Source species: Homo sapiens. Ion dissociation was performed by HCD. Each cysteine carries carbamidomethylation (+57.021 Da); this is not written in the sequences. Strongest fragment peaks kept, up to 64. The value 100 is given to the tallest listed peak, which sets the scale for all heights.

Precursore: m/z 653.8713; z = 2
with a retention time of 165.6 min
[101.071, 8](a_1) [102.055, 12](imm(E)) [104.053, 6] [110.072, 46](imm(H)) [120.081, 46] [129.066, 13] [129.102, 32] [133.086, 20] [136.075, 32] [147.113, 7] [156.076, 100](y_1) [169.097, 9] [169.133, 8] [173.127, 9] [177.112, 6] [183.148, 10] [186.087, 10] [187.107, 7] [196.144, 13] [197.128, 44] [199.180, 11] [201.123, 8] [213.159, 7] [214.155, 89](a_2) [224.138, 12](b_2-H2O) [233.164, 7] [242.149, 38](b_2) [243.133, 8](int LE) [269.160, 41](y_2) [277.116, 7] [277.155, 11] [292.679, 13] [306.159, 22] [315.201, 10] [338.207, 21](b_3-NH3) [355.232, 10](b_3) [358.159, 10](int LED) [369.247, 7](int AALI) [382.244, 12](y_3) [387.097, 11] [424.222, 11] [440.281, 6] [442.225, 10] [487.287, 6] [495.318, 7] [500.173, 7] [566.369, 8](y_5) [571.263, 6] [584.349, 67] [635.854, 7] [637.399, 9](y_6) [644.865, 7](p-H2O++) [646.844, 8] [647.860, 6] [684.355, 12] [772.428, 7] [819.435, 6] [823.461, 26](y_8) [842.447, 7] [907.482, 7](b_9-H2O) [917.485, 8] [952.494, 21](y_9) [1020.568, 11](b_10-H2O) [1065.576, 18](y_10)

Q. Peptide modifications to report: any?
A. None.

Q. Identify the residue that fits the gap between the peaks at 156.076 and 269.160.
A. Difference 113.084, in line with leucine or isoleucine (L/I) (residue mass 113.084).

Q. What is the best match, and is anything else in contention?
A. QILEDAAALIIH (confidence 99%)

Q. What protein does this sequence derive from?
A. Paired amphipathic helix protein Sin3a (SIN3A, Q96ST3), residues 785 to 796.

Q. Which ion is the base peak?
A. Peak at m/z 156.076, assigned y_1: the last residue (H), charge 1+.

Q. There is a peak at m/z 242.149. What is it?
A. Assignment for m/z 242.149: b_2, i.e. the first 2 residues (QI), charge 1+.